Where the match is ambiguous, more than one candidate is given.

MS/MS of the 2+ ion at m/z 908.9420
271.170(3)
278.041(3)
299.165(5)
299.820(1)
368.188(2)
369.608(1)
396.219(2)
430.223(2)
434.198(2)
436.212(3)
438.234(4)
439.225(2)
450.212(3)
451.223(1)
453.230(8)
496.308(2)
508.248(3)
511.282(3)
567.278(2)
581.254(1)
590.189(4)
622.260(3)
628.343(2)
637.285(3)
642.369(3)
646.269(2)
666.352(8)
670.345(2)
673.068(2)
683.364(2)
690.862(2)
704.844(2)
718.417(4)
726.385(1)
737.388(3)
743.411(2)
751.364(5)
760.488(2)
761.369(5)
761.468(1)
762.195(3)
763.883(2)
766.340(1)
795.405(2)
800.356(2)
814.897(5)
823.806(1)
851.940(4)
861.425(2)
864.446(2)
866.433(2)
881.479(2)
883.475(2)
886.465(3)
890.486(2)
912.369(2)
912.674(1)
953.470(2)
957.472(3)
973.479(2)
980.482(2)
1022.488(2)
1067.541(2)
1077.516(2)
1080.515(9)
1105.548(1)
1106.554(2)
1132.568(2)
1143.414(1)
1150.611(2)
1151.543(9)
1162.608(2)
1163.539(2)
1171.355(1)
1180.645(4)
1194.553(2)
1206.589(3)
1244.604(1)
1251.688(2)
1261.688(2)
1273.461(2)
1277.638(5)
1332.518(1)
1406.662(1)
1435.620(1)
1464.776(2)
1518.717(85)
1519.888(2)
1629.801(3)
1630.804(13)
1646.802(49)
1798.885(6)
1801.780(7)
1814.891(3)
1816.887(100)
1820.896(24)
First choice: AVQPGNVATDLLGMSTDK
Conf.: very high, 99%
Alternatives: none close
Mods: none; Theoretical neutral mass: 1815.9037 Da; Bond coverage: 10 of 17; Organism: Periconia digitata; Neutral mass: 1815.869 Da; Specificity: one end was not made by the enzyme; Stretches of unproven order: A1-V2, G5-N6, T9-D10, L12-G13, S15-K18
Fragment assignments:
271.170	a3
299.165	b3
368.188	internal PGNV
396.219	b4
436.212	b5-NH3
439.225	internal PGNVA
450.212	y4
567.278	b6
581.254	y5
666.352	b7
737.388	b8
751.364	y7
814.897	y16-H2O 2+
864.446	y8
953.470	b10
1080.515	y10
1151.543	y11
1162.608	b12-NH3
1518.717	y15
1629.801	y16-NH3
1646.802	y16
1816.887	precursor

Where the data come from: Sample source (organism): Periconia digitata. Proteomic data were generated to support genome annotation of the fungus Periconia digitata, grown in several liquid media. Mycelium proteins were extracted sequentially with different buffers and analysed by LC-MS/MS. Conditions of this sample: strain: Y3 (CNCM I-4278); material: mycelium. Digestion: trypsin. MS/MS acquired on timsTOF Pro.